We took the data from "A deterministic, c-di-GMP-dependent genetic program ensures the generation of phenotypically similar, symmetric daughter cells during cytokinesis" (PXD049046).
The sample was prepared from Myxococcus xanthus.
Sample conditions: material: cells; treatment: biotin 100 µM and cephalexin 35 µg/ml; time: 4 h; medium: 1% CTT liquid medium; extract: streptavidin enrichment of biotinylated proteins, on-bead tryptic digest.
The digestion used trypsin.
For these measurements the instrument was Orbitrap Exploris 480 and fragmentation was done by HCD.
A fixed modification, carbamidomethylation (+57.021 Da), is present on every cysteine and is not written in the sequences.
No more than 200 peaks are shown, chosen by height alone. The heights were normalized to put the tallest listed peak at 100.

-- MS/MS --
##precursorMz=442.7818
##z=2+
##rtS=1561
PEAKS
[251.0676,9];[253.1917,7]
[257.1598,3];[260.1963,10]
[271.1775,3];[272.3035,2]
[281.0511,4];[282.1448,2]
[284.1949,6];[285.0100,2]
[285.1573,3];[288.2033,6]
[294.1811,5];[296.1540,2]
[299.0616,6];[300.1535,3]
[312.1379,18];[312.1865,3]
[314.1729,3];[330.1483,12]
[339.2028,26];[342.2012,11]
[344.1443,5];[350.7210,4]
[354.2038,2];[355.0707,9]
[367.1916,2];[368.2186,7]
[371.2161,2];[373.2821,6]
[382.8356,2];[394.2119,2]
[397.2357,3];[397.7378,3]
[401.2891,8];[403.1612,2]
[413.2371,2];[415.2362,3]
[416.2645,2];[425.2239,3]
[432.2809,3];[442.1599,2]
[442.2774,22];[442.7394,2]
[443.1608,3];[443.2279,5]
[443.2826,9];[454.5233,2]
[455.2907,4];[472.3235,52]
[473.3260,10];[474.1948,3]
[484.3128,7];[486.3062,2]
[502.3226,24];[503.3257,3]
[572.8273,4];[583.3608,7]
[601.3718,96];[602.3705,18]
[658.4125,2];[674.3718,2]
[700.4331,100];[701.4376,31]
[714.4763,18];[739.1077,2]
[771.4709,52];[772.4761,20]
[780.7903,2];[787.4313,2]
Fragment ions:
288.2033  y2 +LR
401.2891  y3 +L
472.3235  y4 +A
601.3718  y5 +E
700.4331  y6 +V
350.7210  y6++
771.4709  y7 +A
284.1949  b3 +LAV
413.2371  b4 +E
271.1775  y2-NH3
455.2907  y4-NH3
583.3608  y5-H2O
342.2012  y6-NH3++
282.1448  int. AVE-H2O
300.1535  int. AVE
314.1729  int. EAL
473.3260  y4 isotope
602.3705  y5 isotope
701.4376  y6 isotope
772.4761  y7 isotope
Candidate: LAVEALLR - confident, 99%
Chemical formula: C40H73N11O11
Precursor error: -0.1 ppm
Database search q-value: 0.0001
Measured neutral mass: 883.549 Da
Order not fixed by the main ion series: L7-R8
Likely also present: GNLVELLK/2 at m/z 443.27, with y2 260.1963, b3 285.1573, y3 373.2821, y4 502.3226, y6 714.4763